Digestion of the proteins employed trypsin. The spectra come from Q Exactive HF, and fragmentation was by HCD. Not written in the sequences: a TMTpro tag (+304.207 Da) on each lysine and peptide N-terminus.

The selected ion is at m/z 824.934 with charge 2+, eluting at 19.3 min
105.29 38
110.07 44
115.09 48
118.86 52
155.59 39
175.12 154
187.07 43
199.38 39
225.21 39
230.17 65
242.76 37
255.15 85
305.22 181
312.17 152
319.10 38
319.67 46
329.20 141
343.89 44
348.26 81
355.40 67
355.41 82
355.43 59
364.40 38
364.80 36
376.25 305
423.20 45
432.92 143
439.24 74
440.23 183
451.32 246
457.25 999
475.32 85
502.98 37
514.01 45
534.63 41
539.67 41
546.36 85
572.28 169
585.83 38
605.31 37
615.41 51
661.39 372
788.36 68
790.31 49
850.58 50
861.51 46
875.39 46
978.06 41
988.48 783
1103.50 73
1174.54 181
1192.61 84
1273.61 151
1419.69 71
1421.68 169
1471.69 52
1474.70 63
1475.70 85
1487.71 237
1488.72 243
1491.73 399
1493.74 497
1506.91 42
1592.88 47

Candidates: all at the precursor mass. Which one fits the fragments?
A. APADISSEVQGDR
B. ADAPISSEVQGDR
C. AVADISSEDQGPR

Answer: C
Matched b and y ion counts: 3 for A, 3 for B and 16 for C.

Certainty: 99%
Interpreted peaks:
175.12	y1
329.20	y3
457.25	y4
572.28	y5
788.36	y7
875.39	y8
988.48	y9
1103.50	y10
1174.54	y11
1273.61	y12
376.25	b1
475.32	b2
546.36	b3
661.39	b4
861.51	b6
1192.61	b9
255.15	y2-NH3
312.17	y3-NH3
439.24	y4-H2O
440.23	y4-NH3
348.26	a1
187.07	internal-AD
305.22	intact tag